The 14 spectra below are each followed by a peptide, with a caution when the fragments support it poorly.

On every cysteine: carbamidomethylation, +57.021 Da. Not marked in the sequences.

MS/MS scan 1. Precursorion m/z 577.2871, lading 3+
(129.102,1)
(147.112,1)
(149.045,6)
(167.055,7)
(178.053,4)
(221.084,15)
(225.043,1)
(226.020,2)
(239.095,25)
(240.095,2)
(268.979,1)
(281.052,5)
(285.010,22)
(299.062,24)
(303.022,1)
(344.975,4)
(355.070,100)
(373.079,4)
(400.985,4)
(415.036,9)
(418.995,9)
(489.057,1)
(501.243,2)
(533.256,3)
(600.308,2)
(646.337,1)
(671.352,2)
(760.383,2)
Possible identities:
* QRTDVANNANLGAEEK | 90%
Precursor mass error: +0.2 ppm
Bonds covered: 7 of 15
Matched peaks: y5 533.256; b5 600.308; b6 671.352; b4 501.243; y7 760.383; y1-H2O 129.102; y6 646.337; y1 147.112

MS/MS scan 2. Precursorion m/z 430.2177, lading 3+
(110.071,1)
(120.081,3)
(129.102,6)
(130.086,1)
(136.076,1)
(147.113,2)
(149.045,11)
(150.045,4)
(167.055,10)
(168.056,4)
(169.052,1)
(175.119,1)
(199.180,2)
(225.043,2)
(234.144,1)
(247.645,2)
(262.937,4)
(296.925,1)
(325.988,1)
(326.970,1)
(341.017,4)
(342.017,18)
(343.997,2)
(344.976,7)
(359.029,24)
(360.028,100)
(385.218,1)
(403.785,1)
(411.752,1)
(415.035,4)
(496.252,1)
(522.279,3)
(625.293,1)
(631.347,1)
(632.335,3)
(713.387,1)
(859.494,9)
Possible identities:
* IRDHAAEYSAR | 45%
* LRDHAAEYSAR | 45%
These differ only by I and L, which have the same mass.
Matched peaks, taking the likeliest candidate: b4 522.279; y1 175.119; immonium H 110.071; immonium Y 136.076; y4 496.252; b3 385.218; y5 625.293

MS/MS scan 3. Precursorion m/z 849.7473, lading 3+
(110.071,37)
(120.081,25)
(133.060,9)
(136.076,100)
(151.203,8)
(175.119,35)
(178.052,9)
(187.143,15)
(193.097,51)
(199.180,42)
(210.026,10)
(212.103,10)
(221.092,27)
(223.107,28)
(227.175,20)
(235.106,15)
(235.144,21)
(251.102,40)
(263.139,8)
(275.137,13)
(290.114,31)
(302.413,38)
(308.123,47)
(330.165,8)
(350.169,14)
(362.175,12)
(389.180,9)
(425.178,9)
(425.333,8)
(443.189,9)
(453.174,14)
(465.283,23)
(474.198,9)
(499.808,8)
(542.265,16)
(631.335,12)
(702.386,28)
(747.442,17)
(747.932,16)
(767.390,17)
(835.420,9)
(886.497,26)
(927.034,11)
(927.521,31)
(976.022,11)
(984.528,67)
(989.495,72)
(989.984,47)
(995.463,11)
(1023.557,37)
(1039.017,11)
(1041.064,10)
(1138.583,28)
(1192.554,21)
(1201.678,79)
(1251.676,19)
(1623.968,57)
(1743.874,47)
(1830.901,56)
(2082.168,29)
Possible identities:
* GYSYVFSGQSGYLDHALANASLAR | 99%
Precursor mass error: +0.4 ppm
Bonds covered: 12 of 23
Matched peaks: immonium Y 136.076; y19²⁺ 989.495; y18 1830.901; a2 193.097; y17 1743.874; b3 308.123; internal YS 251.102; y10 1023.557; immonium H 110.071; y1 175.119; b3-H2O 290.114; internal YS-CO 223.107; y7 702.386; y11 1138.583; b2 221.092; y9 886.497; immonium F 120.081; internal YV-CO 235.144; y12 1251.676; internal FS 235.106; internal SYV 350.169; b4-H2O 453.174; y20²⁺ 1039.017; y16-NH3²⁺ 835.420; internal YV 263.139

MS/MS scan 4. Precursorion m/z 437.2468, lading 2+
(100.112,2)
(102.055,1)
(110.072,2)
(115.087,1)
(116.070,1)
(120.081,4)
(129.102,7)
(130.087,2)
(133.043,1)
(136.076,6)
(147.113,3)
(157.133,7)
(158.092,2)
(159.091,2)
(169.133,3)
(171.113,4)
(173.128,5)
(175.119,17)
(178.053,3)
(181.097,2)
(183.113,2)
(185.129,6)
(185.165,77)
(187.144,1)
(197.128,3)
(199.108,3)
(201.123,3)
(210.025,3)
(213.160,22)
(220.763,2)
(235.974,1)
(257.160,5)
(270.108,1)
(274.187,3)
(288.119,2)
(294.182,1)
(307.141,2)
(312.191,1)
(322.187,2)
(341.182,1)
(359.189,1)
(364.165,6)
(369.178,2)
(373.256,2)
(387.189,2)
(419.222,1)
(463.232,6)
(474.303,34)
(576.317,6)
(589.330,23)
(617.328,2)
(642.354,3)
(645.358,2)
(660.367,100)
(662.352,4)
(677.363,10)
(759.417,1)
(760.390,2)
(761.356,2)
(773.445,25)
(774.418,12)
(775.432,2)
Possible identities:
* VPTLVGCK | 90%
Precursor mass error: +0.1 ppm
Bonds covered: 7 of 7
Matched peaks: y7 774.418; y6 677.363; y1-H2O 129.102; y5 576.317; y4 463.232; y3 364.165; a2 169.133; b2 197.128; y1 147.113; y1-NH3 130.087; y2 307.141; immonium C(cam) 133.043

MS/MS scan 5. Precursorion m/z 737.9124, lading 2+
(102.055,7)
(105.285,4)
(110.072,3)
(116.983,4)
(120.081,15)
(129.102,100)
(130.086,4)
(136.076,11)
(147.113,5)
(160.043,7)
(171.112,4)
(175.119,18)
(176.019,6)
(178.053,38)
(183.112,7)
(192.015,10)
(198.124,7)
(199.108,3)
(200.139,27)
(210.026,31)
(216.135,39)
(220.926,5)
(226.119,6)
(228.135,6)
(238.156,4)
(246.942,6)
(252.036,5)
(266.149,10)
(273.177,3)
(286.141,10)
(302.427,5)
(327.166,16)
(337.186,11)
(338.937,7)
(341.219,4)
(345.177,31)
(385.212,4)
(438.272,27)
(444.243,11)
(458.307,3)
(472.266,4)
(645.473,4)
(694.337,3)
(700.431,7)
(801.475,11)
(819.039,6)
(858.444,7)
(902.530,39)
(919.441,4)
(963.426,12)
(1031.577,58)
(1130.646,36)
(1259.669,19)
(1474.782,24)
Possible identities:
* SKEVETTIEVLAR | 99%
Precursor mass error: +4.3 ppm
Bonds covered: 8 of 12
Matched peaks: y9 1031.577; b2 216.135; y8 902.530; y10 1130.646; b3 345.177; y11 1259.669; y1 175.119; b3-H2O 327.166; b4 444.243; y7 801.475; y6 700.431; immonium E 102.055; b2-H2O 198.124; b2-NH3 199.108; y4 458.307

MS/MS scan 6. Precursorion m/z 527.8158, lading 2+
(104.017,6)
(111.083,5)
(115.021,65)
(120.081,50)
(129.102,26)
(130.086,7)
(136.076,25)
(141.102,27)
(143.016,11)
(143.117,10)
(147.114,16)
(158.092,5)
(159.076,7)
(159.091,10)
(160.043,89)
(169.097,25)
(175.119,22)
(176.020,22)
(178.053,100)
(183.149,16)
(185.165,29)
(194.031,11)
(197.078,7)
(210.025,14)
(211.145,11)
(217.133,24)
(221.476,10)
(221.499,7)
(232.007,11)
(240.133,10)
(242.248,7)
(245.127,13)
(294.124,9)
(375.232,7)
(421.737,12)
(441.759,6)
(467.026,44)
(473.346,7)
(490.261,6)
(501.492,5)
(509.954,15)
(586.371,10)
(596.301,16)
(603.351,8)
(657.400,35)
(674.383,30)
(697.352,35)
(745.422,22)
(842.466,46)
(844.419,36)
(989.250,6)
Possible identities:
* LVPAALDISR | 99%
Precursor mass error: -1.1 ppm
Bonds covered: 7 of 9
Matched peaks: y8 842.466; y6 674.383; a2 185.165; y7 745.422; y1 175.119; y2-NH3 245.127; y8²⁺ 421.737; y5 603.351; y3 375.232; y4 490.261; y1-NH3 158.092

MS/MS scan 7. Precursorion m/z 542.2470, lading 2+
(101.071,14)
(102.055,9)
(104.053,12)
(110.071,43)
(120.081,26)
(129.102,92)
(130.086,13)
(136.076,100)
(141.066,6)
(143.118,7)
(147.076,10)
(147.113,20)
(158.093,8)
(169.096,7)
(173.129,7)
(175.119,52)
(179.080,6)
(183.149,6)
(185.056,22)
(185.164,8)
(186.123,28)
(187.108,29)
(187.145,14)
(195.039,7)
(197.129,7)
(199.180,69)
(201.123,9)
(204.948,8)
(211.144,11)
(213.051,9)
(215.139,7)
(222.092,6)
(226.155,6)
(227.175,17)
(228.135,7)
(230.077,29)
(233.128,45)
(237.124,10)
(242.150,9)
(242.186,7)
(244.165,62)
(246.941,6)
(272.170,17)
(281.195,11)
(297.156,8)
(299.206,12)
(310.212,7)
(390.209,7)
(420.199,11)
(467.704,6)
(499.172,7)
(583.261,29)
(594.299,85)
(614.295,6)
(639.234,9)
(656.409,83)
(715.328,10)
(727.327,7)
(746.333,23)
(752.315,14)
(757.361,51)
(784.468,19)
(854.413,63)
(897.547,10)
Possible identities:
* DNPYGFNTR | 99%
Precursor mass error: +1.2 ppm
Bonds covered: 5 of 8
Matched peaks: immonium Y 136.076; y5 594.299; y7 854.413; y1 175.119; y6 757.361; b2 230.077; immonium F 120.081; b2-NH3 213.051; y1-NH3 158.093; y3 390.209

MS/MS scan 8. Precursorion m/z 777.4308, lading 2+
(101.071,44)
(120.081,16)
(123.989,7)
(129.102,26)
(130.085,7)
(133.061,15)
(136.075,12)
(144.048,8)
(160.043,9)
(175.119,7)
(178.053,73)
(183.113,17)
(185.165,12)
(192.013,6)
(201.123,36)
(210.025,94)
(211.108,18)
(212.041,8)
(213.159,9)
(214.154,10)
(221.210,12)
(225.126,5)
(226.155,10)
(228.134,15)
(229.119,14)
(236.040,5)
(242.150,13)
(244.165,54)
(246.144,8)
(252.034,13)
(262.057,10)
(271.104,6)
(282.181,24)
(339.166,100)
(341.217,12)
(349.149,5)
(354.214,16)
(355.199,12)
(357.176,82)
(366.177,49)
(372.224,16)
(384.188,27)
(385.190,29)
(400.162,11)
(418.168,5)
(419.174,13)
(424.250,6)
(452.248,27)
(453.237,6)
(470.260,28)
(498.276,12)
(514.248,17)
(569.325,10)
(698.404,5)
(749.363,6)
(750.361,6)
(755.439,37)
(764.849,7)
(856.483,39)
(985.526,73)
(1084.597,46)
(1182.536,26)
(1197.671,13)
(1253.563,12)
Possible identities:
* AVADLLGDLEAGKGPK | 85%
* something unlisted | 15%
Precursor mass error: +0.6 ppm
Bonds covered: 4 of 15
Matched peaks: b4-H2O 339.166; b4 357.176; y2 244.165; y11 1084.597; b5 470.260; b5-H2O 452.248; y1-H2O 129.102; b3 242.150; y12 1197.671; a3 214.154; y2-H2O 226.155; y1-NH3 130.085

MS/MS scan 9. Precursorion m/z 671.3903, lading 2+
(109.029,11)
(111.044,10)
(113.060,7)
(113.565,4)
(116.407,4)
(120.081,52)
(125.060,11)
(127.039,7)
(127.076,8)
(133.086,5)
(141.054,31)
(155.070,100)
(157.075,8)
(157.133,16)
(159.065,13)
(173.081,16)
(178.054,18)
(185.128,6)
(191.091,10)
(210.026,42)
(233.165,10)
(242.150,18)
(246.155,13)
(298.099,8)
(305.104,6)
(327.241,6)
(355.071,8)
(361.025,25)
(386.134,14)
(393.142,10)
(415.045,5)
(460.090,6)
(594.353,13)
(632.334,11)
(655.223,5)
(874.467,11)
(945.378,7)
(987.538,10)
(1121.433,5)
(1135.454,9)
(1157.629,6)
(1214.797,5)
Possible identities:
* ALGLLELLASDAR | 99%
Precursor mass error: -0.2 ppm
Bonds covered: 6 of 12
Matched peaks: b3 242.150; a2 157.133; y2 246.155; y8 874.467; y6 632.334; y9 987.538; b2 185.128

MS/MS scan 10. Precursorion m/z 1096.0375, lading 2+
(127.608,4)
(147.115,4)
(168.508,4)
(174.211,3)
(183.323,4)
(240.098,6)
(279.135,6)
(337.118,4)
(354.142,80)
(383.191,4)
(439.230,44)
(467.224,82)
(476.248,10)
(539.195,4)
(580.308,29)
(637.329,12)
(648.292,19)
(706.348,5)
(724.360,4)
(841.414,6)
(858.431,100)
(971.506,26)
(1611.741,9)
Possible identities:
* [-17.0265]-QQNLLGSYDAFLPIGDNNTK | 99%
Precursor mass error: +0.5 ppm
Bonds covered: 11 of 19
Matched peaks: y8 858.431; b4 467.224; b3 354.142; a4 439.230; b5 580.308; y9 971.506; y6 648.292; b6 637.329; y4 476.248; y15 1611.741; b2 240.098; y8-NH3 841.414; b7-H2O 706.348; internal PIGD 383.191; b7 724.360; b3-NH3 337.118; y1 147.115

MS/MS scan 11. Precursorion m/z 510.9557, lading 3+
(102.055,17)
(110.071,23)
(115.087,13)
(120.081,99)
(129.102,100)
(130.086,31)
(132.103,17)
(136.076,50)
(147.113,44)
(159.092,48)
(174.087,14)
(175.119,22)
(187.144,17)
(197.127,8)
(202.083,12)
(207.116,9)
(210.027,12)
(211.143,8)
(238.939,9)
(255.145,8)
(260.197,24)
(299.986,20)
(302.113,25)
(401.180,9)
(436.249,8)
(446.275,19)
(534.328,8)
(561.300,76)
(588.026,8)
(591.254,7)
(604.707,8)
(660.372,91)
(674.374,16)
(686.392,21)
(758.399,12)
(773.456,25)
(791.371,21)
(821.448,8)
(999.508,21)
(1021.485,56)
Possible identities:
* KKPSTSELVDWLK | 99%
Precursor mass error: -0.0 ppm
Bonds covered: 7 of 12
Matched peaks: b2²⁺ 129.102; y5 660.372; y4 561.300; immonium W 159.092; y1 147.113; y1-NH3 130.086; y6 773.456; internal DW 302.113; y2 260.197; y3 446.275; immonium E 102.055; b7 758.399; internal VDW 401.180; b8²⁺ 436.249

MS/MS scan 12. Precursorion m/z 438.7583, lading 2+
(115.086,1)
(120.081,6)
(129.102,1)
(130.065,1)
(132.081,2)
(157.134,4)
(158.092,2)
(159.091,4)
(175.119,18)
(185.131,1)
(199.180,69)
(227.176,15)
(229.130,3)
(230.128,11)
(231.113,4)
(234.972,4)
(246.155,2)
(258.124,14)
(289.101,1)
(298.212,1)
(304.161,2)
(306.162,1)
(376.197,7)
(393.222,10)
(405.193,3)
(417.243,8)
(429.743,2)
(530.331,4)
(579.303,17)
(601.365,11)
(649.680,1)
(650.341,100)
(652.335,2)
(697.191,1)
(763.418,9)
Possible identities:
* LIAWFAR | 99%
Precursor mass error: +0.3 ppm
Bonds covered: 6 of 6
Matched peaks: y5 650.341; a2 199.180; y1 175.119; y4 579.303; b2 227.176; internal AW 258.124; internal AW-CO 230.128; y3 393.222; y6 763.418; y3-NH3 376.197; immonium F 120.081; immonium W 159.091; internal AWF 405.193; y2-NH3 229.130; y1-NH3 158.092; y2 246.155; b3 298.212

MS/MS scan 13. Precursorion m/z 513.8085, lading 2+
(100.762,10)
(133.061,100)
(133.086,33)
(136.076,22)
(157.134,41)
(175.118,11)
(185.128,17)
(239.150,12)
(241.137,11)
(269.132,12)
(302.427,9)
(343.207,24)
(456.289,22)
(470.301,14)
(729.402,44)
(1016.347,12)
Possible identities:
* ALLSWIAPR | 99%
Precursor mass error: +0.2 ppm
Bonds covered: 5 of 8
Matched peaks: y6 729.402; a2 157.134; y3 343.207; y4 456.289; b2 185.128; y1 175.118

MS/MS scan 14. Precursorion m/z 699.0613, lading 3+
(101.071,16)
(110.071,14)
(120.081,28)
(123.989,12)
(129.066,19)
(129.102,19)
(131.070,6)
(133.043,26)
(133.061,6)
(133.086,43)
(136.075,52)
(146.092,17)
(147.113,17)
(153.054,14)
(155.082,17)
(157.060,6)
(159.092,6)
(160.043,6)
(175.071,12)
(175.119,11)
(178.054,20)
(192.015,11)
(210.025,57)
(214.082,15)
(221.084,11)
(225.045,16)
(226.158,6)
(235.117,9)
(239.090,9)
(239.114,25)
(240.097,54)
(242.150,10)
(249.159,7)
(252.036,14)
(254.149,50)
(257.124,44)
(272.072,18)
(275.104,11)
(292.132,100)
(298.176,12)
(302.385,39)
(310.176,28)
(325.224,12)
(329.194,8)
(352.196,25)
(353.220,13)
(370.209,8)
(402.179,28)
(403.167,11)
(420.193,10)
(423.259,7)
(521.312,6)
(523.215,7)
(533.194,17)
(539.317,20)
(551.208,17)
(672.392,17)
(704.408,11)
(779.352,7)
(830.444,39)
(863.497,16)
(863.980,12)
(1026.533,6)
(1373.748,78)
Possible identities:
* QQLPGVVPHLQQLYALYK | 90%
Precursor mass error: -0.3 ppm
Bonds covered: 6 of 17
Matched peaks: y11 1373.748; b2-NH3 240.097; immonium Y 136.075; internal PGV 254.149; b2 257.124; y2 310.176; b2-H2O 239.114; b3-H2O 352.196; y1-H2O 129.102; y1 147.113; a1 101.071; y15²⁺ 863.497; immonium H 110.071; internal PGVV 353.220; b7-H2O 704.408; b3 370.209; y3 423.259

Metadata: The proteins were cleaved with trypsin. Instrument of acquisition: Orbitrap Fusion. Peaks come from MaxQuant's processed lists, in which most multiply charged fragments are given as 1+.